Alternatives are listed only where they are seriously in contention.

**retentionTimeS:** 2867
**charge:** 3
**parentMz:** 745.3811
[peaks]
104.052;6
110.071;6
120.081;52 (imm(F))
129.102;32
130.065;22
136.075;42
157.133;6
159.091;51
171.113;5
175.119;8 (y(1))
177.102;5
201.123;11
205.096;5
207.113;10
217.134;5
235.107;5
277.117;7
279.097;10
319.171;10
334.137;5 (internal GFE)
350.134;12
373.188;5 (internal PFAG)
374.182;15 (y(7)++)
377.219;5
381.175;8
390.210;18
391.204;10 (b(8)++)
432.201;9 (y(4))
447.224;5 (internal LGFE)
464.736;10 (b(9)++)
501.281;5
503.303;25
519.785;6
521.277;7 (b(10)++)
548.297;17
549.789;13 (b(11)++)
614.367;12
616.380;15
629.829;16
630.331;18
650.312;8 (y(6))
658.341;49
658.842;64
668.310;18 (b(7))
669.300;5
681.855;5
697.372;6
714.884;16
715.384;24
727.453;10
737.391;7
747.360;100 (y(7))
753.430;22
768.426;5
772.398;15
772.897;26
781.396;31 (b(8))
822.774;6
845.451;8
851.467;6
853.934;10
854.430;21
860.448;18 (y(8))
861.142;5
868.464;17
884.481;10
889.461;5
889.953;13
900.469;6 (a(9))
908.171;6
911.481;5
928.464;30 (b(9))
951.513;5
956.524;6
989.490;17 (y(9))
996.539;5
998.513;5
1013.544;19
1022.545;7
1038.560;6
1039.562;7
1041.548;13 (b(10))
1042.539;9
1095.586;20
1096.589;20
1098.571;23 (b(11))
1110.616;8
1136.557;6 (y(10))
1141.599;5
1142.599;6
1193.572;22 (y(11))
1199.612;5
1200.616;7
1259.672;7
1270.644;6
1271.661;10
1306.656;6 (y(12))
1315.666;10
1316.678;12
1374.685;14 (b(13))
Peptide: RPADGGNIFLGFEIPFAGPCR [0.99]
Formula: C102H152N28O27S; Calculated monoisotopic mass: 2233.1102 Da; Precursor mass error: +5.0 ppm; Cleavages seen: 11 of 20; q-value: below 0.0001; Protein's organism: Akkermansia muciniphila
Probable co-eluting peptide: KSVWILGGDGWAYDIGYGGLDHILASGR, charge 4, m/z 744.88; its peaks: y(3) 319.171, y(4) 390.210, b(4) 501.281, b(5) 614.367, y(6) 616.380, b(6) 727.453, y(8) 868.464, b(9) 956.524, b(10) 1013.544, y(11) 1095.586

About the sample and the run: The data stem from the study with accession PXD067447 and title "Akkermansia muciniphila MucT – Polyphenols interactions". Sample from Akkermansia muciniphila ATCC BAA-835. The sample: strain: MucT (ATCC BAA-835); material: cells; medium: basal medium; treatment: vehicle control; time: 21 h. The sample was digested using trypsin. The spectra come from Orbitrap Exploris 480, and fragmentation was by HCD.